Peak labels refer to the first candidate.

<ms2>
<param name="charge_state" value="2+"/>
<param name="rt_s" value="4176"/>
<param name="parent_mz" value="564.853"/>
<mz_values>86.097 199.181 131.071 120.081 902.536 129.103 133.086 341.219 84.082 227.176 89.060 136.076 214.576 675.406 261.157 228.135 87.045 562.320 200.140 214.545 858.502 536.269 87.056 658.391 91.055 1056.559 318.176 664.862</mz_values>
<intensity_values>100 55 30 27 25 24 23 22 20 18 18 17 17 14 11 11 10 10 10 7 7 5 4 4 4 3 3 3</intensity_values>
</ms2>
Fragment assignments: 261.157 y2 +NK | 562.320 y5 +STL | 675.406 y6 +L | 902.536 y8 +NI | 227.176 b2 +LI | 341.219 b3 +N | 129.103 y1-H2O | 199.181 a2 | 200.140 IN-CO internal | 228.135 IN internal | 84.082 imm(K-NH3) | 86.097 imm(L/I) | 87.056 imm(N)
Plausible peptides:
* LINILSTLNK (0.99)
Mods: none; Calculated mass: 1127.6914 Da; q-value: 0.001; From protein: U2 snRNP-associated SURP motif-containing protein, putative (PF3D7_1402700, A0A144A0W9); Observed mass: 1127.691 Da; Stretches of unproven order: S6-L8, N9-K10

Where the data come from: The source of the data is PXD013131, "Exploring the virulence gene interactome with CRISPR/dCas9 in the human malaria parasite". The material is from Plasmodium falciparum 3D7. Formaldehyde cross-linked ring-stage parasites, nuclear chromatin sonicated, anti-HA immunoprecipitation of dCas9-3HA, on-bead trypsin/LysC digestion, C18 StageTip desalting; nanoLC-MS/MS data-dependent label-free on Q Exactive HF-X. Digestion enzyme: trypsin. Run on Q Exactive HF-X, fragmented with HCD.